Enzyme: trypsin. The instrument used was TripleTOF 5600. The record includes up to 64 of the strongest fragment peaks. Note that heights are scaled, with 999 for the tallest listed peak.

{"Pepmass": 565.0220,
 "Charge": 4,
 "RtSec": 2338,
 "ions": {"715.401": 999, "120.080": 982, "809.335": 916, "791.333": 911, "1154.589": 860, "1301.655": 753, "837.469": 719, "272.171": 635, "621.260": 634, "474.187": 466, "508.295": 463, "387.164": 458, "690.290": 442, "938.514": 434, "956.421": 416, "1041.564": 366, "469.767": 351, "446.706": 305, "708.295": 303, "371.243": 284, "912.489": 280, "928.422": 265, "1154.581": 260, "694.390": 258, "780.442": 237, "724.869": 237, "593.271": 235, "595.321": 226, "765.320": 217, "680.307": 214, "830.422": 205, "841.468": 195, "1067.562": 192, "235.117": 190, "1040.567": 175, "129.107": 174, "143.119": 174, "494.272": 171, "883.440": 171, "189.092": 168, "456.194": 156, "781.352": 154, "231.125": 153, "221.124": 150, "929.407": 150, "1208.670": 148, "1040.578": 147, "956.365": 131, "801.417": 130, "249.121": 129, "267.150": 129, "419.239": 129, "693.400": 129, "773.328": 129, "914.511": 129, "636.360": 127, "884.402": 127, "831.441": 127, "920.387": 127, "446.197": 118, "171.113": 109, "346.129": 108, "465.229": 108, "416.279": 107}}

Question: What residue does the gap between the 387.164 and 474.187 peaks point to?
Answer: The gap equals 87.023 and corresponds to serine (S), which has a residue mass of 87.032.

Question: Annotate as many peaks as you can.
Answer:
- 272.17: y2
- 371.24: y3
- 508.30: y4
- 780.44: y7
- 837.47: y8
- 419.24: y8++
- 938.51: y9
- 469.77: y9++
- 1067.56: y10
- 1154.59: y11
- 1301.66: y12
- 724.87: y13++
- 387.16: b3
- 474.19: b4
- 621.26: b5
- 708.30: b6
- 809.34: b7
- 956.42: b8
- 883.44: y16-H2O++
- 690.29: b6-H2O
- 791.33: b7-H2O
- 446.20: a4
- 593.27: a5
- 781.35: a7
- 249.12: internal TF
- 120.08: imm. F

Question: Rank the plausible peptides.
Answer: RDDSFSTFFSETGSGKHVPR (very strong, 99%)